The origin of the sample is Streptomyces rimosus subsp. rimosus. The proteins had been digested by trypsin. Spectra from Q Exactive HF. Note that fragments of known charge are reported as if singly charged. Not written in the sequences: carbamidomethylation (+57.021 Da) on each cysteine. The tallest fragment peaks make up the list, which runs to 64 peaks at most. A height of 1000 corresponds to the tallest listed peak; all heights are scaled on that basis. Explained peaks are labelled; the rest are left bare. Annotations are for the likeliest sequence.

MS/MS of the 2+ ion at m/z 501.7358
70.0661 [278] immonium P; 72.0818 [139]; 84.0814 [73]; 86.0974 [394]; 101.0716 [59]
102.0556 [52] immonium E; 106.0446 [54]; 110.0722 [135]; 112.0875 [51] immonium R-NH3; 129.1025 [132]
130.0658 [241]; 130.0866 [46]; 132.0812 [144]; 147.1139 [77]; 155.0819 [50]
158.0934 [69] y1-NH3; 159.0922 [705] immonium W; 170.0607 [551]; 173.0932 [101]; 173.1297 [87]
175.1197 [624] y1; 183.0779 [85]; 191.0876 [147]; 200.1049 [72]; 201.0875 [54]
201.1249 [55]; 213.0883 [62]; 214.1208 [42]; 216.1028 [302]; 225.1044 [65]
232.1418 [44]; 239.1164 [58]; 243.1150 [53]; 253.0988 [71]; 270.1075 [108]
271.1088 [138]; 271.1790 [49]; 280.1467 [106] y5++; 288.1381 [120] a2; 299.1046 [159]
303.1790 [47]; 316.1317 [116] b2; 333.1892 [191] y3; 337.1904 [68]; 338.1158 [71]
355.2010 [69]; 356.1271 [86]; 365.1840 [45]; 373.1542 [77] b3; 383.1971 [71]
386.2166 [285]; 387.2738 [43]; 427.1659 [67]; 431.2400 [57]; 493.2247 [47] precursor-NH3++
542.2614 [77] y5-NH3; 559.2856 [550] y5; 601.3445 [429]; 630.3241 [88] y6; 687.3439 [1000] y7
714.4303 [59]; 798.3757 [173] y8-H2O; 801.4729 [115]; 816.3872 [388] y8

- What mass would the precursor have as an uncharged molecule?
  Neutral mass = 2 × (m/z − 1.00728) = 1001.457 Da.

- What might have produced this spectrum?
  WEGAPEGTR
Certainty: 0.99

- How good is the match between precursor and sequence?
  The calculated m/z equals 501.7356; accordingly, the error equals +0.4 ppm.

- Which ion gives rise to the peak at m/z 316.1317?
  The peak at m/z 316.1317 is the ion b2, which here means the first 2 residues (WE), charge 1+.

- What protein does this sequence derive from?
  Kinase inhibitor (SRIMR7_32150, A0ABY3ZAL4), residues 50 to 58.